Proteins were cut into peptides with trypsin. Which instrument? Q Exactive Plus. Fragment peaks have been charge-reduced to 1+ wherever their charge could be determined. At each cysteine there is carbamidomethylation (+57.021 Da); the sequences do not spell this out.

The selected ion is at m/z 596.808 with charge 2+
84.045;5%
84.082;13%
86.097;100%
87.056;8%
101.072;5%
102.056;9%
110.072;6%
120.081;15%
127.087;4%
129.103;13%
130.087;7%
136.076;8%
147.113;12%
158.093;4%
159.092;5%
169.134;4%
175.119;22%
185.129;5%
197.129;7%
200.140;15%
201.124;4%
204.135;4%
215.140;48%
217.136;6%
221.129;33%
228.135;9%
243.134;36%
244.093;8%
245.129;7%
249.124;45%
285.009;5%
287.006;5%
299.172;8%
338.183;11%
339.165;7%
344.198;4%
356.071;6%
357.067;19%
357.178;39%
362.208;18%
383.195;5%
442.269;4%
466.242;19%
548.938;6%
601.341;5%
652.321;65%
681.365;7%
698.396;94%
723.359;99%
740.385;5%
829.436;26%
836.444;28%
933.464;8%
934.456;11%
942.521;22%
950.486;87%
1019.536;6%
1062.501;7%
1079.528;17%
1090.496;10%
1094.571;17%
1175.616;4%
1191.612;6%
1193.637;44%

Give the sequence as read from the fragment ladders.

Precursor record: m/z 596.808 | charge 2+ | neutral mass 1191.601 Da.

y series, read from the C-terminus, beginning at water plus a proton (19.018):
y1 175.119: +156.101 = R
y2 338.183: +163.064 = Y
y3 466.242: +128.059 = Q
y4 652.321: +186.079 = W
y5 723.359: +71.038 = A
y6 836.444: +113.085 = L/I
y7 950.486: +114.042 = N
y8 1079.528: +129.042 = E
From the last y ion to the intact peptide (MH+): 113.08 = L/I

The b series goes from the N-terminus, and its starting value is a proton (1.007):
b2 243.134: +242.127 = a gap that fits E + L/I, or K + N (order open)
b3 357.178: +114.044 = N

The peptide comes out as LENLAWQYR, calculated mass 1191.604 Da. The mass differences alone cannot distinguish L from I.

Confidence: confident, 99%
Explained peaks:
84.045	E-H2O immonium
86.097	L/I immonium
87.056	N immonium
101.072	Q immonium
102.056	E immonium
136.076	Y immonium
158.093	y1-NH3
159.092	W immonium
175.119	y1
185.129	int(LA)
200.140	int(NL-CO)
215.140	a2
228.135	int(NL)
243.134	b2
244.093	int(EN)
299.172	int(NLA)
338.183	y2
339.165	b3-H2O
357.178	b3
466.242	y3
652.321	y4
723.359	y5
836.444	y6
933.464	y7-NH3
950.486	y7
1062.501	y8-NH3
1079.528	y8